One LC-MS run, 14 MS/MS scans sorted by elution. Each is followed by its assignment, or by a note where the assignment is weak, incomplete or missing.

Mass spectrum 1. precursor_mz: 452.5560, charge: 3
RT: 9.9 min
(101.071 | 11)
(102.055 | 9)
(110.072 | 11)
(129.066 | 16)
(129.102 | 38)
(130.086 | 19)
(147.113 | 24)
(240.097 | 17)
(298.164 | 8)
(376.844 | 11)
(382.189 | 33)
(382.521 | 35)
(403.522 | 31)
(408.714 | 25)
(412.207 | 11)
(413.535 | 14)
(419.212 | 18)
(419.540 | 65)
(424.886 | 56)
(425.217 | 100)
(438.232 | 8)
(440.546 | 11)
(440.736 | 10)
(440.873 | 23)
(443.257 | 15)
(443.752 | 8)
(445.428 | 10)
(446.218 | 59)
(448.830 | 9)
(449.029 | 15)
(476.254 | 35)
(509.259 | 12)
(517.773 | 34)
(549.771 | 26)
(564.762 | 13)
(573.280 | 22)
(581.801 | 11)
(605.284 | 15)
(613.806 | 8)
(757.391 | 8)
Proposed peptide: QQM[+15.9949]AREYREK via the M+1 peak, firm
Mods: oxidation on M3
Theoretical neutral mass: 1353.6459 Da
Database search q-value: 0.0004
Peak assignments: 446.218 is prec-18^3; 129.102 is y1-18; 476.254 is y7^2; 517.773 is y8-64^2; 549.771 is y8^2; 147.113 is y1; 130.086 is y1-17; 240.097 is b2-17; 605.284 is y9-17^2; 101.071 is a1; 581.801 is y9-64^2; 440.736 is y6^2; 102.055 is imm. E; 298.164 is y4^2; 613.806 is y9^2

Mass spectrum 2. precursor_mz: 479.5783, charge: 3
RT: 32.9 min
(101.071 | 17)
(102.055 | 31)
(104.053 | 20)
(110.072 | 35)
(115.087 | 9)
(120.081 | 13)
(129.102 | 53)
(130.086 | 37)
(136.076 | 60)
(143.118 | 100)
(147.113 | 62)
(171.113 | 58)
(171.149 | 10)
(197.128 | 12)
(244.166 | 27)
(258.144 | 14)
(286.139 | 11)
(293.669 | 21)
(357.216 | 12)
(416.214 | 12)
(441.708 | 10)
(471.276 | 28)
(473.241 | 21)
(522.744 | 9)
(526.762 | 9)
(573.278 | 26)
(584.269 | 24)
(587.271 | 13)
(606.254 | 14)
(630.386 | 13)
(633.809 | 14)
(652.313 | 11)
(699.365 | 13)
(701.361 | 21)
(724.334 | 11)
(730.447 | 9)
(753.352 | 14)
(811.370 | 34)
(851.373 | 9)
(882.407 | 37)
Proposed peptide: AVVN[+0.9840]GLASGNHGPDK, good
Mods: deamidation on N4
Theoretical neutral mass: 1435.7056 Da
Peak assignments: 143.118 is a2; 147.113 is y1; 171.113 is b2; 129.102 is y1-18; 882.407 is y9; 130.086 is y1-17; 110.072 is imm. H; 811.370 is y8; 584.269 is y12^2; 633.809 is y13^2; 416.214 is y4; 724.334 is y7; 286.139 is internal N[+0.9840]GL; 441.708 is y9^2; 526.762 is y11^2

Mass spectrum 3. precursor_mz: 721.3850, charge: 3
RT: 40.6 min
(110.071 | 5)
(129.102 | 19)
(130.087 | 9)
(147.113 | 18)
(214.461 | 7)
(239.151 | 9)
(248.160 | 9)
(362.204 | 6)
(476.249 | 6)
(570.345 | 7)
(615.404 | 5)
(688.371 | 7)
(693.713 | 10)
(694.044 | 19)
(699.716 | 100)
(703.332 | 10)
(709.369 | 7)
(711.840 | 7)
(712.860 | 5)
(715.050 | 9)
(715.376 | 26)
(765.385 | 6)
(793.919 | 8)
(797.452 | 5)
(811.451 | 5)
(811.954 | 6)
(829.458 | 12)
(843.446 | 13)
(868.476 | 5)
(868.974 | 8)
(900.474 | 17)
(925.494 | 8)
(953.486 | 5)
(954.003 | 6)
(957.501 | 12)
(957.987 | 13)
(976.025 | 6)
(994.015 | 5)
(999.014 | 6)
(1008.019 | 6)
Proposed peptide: VRIFVPARNNM[+15.9949]QSGVNNTK via the M+1 peak, fair or VRIFVP[+15.9949]ARNNMQSGVNNTK via the M+1 peak, speculative
The doubt is over which residue is modified.
Peak assignments, taking the likeliest candidate: 699.716 is prec-64^3; 715.376 is prec-17^3; 129.102 is y1-18; 147.113 is y1; 900.474 is b16^2; 843.446 is b15^2; 957.501 is b17^2; 715.050 is prec-18^3; 248.160 is y2; 239.151 is b2-17; 130.087 is y1-17; 793.919 is b14^2; 1008.019 is b18^2; 476.249 is y4; 999.014 is b18-18^2; 362.204 is y3; 615.404 is b5; 953.486 is y17^2

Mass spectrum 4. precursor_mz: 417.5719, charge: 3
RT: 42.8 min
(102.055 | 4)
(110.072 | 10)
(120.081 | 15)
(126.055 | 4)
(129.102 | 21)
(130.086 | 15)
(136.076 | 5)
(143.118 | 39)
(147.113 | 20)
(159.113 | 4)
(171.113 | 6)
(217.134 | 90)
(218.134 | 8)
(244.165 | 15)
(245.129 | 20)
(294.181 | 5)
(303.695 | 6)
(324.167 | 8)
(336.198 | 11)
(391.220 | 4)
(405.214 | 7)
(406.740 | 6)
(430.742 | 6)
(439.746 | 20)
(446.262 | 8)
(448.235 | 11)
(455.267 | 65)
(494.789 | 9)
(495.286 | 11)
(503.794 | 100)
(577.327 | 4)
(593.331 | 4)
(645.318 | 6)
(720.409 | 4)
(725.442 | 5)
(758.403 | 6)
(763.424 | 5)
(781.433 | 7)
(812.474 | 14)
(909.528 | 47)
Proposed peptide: PFPPSHRLTAK, firm
Mods: none
Theoretical neutral mass: 1249.6931 Da
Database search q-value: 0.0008
Peak assignments: 503.794 is y9^2; 217.134 is a2; 455.267 is y8^2; 909.528 is y8; 129.102 is y1-18; 147.113 is y1; 245.129 is b2; 120.081 is imm. F; 130.086 is y1-17; 812.474 is y7; 336.198 is y9^3; 495.286 is y9-18^2+i; 110.072 is imm. H; 494.789 is y9-18^2; 218.134 is a2+i; 446.262 is y8-18^2; 645.318 is b6-18; 406.740 is y7^2; 725.442 is y6; 577.327 is y10^2

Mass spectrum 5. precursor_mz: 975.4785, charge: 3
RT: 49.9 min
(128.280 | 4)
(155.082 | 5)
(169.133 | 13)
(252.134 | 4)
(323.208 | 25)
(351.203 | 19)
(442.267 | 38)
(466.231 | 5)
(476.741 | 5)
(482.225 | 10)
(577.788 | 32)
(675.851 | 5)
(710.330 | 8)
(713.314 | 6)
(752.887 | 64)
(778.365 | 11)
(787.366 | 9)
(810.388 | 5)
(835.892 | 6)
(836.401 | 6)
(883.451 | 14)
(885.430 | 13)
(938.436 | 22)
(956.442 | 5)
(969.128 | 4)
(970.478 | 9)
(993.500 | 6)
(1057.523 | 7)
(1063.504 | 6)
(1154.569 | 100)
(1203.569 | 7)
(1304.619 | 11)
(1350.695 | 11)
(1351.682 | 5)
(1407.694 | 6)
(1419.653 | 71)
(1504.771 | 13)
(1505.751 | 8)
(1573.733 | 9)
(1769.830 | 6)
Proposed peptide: YGGSVGSRSSPPATDPGPVPSSPSQEPPTK via the M+1 peak, good
Mods: none
Theoretical neutral mass: 2922.3995 Da
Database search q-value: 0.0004
Peak assignments: 1154.569 is y11; 1419.653 is b15; 752.887 is y15^2; 442.267 is y4; 577.788 is y11^2; 938.436 is b10; 351.203 is internal PGPV; 883.451 is y8; 885.430 is b19^2; 1504.771 is y15; 1350.695 is y13; 1304.619 is b14; 778.365 is b17-18^2; 482.225 is internal PPATD; 1573.733 is b17; 970.478 is y9; 787.366 is b17^2; 710.330 is b15^2; 1057.523 is y10; 1203.569 is b13; 836.401 is b18^2+i; 1407.694 is y14; 993.500 is y20^2; 1769.830 is b19; 835.892 is b18^2; 155.082 is internal PG; 476.741 is y9-18^2; 810.388 is y16^2; 675.851 is y13^2; 252.134 is internal PGP; 969.128 is prec-18^3

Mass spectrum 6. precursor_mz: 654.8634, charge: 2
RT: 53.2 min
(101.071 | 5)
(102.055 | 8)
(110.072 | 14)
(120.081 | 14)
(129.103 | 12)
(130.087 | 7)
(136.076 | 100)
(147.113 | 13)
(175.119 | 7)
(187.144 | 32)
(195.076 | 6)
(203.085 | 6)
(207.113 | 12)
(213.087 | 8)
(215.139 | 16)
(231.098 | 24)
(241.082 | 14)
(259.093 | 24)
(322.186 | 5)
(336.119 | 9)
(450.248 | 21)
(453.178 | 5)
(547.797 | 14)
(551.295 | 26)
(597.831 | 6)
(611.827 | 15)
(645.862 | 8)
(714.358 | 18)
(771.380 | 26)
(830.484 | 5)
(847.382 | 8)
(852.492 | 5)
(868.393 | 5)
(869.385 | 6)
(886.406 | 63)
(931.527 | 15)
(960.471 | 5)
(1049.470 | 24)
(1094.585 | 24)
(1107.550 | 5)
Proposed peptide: TLYTEDRLGLK, good
Mods: none
Theoretical neutral mass: 1307.7085 Da
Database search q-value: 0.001
Peak assignments: 136.076 is imm. Y; 187.144 is a2; 1094.585 is y9; 215.139 is b2; 931.527 is y8; 547.797 is y9^2; 147.113 is y1; 129.103 is y1-18; 645.862 is prec-18^2; 102.055 is imm. E; 130.087 is y1-17

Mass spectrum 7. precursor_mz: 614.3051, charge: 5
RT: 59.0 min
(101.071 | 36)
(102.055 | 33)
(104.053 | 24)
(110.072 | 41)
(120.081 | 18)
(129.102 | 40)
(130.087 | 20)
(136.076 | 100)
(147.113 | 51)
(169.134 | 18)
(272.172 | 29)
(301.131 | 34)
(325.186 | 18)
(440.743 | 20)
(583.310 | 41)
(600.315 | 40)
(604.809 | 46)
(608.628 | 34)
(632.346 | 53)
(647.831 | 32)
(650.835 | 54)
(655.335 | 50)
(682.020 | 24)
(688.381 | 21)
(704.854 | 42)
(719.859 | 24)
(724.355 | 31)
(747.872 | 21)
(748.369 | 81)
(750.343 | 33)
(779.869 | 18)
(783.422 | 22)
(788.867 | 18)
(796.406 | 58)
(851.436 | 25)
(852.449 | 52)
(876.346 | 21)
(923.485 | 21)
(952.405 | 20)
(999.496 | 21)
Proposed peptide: EHPIESGMAAPVQQPCQPILNEQEHRK via the M+1 peak, good
Mods: none
Theoretical neutral mass: 3065.4811 Da
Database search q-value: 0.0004
Peak assignments: 748.369 is y12^2+i; 796.406 is y13^2; 632.346 is y10^2; 147.113 is y1; 110.072 is imm. H; 129.102 is y1-18; 101.071 is imm. Q; 102.055 is a1; 750.343 is b7; 851.436 is y14-18^2; 104.053 is imm. M; 682.020 is y17^3; 747.872 is y12^2; 130.087 is y1-17; 325.186 is internal PVQ

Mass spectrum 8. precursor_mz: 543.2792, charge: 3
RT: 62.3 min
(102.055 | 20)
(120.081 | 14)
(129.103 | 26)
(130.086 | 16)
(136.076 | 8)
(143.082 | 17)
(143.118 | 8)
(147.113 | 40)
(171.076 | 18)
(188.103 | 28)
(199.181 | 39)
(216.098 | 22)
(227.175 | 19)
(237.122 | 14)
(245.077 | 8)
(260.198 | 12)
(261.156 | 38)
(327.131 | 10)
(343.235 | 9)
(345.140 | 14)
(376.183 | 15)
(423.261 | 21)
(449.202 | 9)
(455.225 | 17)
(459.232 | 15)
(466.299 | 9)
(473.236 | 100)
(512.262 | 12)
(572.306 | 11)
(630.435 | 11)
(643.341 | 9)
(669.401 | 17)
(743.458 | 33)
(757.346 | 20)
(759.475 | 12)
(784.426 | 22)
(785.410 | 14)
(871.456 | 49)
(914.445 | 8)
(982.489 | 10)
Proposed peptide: LIASVADDEAAVPN[+0.9840]NK, good or LIASVADDEAAVPNN[+0.9840]K, speculative
The doubt is over which residue is modified.
Mods: deamidation on N14
Theoretical neutral mass: 1626.8101 Da
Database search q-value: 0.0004
Peak assignments, taking the likeliest candidate: 473.236 is y4; 147.113 is y1; 199.181 is a2; 261.156 is y2; 129.103 is y1-18; 102.055 is imm. E; 227.175 is b2; 455.225 is y4-18; 143.082 is internal AA; 130.086 is y1-17; 376.183 is y3; 237.122 is y4^2; 785.410 is b8; 572.306 is y5; 327.131 is internal PN[+0.9840]N; 643.341 is y6; 466.299 is b5-18; 914.445 is b9; 245.077 is internal DE

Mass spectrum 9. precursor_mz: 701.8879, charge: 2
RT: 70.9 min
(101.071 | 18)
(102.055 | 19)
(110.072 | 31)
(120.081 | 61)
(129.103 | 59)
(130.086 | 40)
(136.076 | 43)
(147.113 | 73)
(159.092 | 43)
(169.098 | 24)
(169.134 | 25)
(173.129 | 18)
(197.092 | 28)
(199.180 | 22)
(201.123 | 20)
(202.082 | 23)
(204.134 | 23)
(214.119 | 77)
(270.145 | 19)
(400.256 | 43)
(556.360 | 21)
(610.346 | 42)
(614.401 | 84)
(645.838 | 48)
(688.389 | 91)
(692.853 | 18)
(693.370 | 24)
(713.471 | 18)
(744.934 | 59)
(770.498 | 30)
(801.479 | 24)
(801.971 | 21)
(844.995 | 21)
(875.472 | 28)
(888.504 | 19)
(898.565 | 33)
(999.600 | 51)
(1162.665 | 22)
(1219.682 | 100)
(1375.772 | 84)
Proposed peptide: PVGGPVHLDVLDGK, tentative
Peak assignments: 147.113 is y1; 129.103 is y1-18; 130.086 is y1-17; 110.072 is imm. H; 169.134 is a2; 693.370 is prec-17^2; 204.134 is y2

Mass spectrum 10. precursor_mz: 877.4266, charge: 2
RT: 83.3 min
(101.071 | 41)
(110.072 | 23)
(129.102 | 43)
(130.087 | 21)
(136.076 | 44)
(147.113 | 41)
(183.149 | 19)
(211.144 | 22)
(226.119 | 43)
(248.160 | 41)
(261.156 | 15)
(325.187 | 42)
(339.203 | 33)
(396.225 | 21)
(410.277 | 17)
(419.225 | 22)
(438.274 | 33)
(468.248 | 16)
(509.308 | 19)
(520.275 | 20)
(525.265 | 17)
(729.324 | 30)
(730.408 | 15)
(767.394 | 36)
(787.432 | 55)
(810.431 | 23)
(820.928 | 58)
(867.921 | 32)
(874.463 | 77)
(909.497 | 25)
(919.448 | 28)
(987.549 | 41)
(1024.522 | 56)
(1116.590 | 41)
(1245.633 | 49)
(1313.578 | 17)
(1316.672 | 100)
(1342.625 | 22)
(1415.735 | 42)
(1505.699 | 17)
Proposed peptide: [+43.0058]-AGRLPACVVDCGTGYTK, speculative
Peak assignments: 136.076 is imm. Y; 129.102 is y1-18; 248.160 is y2; 147.113 is y1; 729.324 is y7; 130.087 is y1-17; 1313.578 is y13; 468.248 is y4

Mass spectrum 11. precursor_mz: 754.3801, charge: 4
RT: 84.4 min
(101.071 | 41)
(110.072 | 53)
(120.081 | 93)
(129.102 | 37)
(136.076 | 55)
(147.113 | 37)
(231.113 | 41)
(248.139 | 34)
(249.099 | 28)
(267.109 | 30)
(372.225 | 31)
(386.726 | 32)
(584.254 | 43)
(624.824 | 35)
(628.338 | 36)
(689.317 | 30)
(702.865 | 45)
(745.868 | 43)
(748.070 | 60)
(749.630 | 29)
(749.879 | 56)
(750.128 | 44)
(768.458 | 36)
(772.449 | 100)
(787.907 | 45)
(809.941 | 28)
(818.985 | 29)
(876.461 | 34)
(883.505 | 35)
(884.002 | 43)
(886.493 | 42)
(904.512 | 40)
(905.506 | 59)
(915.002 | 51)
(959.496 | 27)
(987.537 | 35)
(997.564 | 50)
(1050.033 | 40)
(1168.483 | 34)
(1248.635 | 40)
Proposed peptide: QFCLQNAQHDPLLTGVSSSTNPFRPQK via the M+1 peak, fair or QFCLQN[+0.9840]AQHDPLLTGVSSSTNPFRPQK, speculative
The 1 Da shift has two readings: isotope or deamidation.
Peak assignments, taking the likeliest candidate: 772.449 is y6; 120.081 is imm. F; 749.879 is prec-17^4; 110.072 is imm. H; 915.002 is y17^2; 702.865 is y13^2; 750.128 is prec-17^4+i; 745.868 is b13-18^2; 584.254 is b10-18^2; 886.493 is y7; 101.071 is a1; 1248.635 is y11; 129.102 is y1-18; 147.113 is y1; 624.824 is y11^2; 987.537 is y8; 248.139 is a2; 1168.483 is b10-17; 386.726 is y6^2; 372.225 is y3; 689.317 is b12-18^2; 749.630 is prec-18^4; 809.941 is y15^2

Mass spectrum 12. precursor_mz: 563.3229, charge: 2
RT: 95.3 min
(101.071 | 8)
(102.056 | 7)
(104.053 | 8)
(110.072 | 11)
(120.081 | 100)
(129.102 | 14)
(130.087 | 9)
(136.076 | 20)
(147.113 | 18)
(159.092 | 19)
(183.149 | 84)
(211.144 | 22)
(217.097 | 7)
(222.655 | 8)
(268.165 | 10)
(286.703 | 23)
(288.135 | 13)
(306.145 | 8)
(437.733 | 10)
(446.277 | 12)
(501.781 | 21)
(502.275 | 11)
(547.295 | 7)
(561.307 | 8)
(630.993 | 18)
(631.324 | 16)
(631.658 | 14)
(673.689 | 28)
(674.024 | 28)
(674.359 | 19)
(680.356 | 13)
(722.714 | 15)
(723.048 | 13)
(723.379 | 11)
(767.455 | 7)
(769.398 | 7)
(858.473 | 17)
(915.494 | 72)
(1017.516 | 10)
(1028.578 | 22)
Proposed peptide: PLGPSLDWLK, firm
Mods: none
Theoretical neutral mass: 1124.6230 Da
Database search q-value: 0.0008
Peak assignments: 183.149 is a2; 915.494 is y8; 1028.578 is y9; 211.144 is b2; 159.092 is imm. W; 147.113 is y1; 858.473 is y7; 129.102 is y1-18; 680.356 is b7; 446.277 is y3; 268.165 is b3; 130.087 is y1-17; 561.307 is y4

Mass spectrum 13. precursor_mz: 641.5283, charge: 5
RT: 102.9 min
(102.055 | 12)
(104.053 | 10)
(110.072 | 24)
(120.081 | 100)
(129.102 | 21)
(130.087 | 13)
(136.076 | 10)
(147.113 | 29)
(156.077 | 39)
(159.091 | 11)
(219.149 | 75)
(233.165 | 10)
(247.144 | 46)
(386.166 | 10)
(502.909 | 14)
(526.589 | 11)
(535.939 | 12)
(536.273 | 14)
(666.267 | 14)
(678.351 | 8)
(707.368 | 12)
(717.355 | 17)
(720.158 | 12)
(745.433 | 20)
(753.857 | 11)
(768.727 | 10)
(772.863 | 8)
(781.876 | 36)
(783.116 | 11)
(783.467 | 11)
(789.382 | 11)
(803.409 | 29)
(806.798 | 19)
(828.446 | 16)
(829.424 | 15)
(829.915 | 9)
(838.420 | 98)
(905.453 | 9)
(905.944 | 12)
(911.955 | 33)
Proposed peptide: EEQRVVAFHESGHALVGWLLEHTEAVMK via the M+1 peak, tentative
Peak assignments: 120.081 is imm. F; 147.113 is y1; 110.072 is imm. H; 129.102 is y1-18; 502.909 is b13^3; 130.087 is y1-17; 707.368 is y12^2; 102.055 is a1; 789.382 is b14^2; 526.589 is b14^3; 159.091 is imm. W; 753.857 is b13^2; 104.053 is imm. M; 678.351 is y6

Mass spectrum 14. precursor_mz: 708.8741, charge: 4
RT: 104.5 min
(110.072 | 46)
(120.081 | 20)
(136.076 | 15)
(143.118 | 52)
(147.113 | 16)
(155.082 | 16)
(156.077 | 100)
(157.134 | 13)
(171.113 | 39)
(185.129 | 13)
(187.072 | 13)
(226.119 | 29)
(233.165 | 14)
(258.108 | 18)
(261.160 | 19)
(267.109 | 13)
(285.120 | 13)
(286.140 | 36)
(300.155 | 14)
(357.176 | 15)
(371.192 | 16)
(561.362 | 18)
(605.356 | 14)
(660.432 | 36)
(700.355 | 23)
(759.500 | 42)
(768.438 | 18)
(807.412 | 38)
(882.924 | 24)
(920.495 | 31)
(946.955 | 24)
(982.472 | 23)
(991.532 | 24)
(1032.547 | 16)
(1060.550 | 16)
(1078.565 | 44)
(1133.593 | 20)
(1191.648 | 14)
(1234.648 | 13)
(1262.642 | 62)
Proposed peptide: IADALASAAGHLDD[-18.0106]LPGALSALSDLHAHK, speculative or IADALASAAGHLD[-18.0106]DLPGALSALSDLHAHK, speculative
The doubt is over which residue is modified.
Peak assignments, taking the likeliest candidate: 110.072 is imm. H; 1078.565 is y10; 807.412 is y7; 920.495 is y8; 226.119 is internal PGA; 991.532 is y9; 258.108 is internal ADA; 147.113 is y1; 371.192 is b4; 1060.550 is y21^2; 300.155 is b3; 605.356 is y5; 1191.648 is y11; 157.134 is a2; 185.129 is b2

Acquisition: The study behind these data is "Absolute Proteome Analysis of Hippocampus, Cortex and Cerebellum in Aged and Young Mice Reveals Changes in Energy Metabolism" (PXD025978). The sample was sourced from Mus musculus. Experimental condition: strain: C57BL/10J; extract: SDS lysate, MED FASP LysC and trypsin digest. The sample was digested using trypsin. MS/MS on Q Exactive HF, fragmentation by HCD.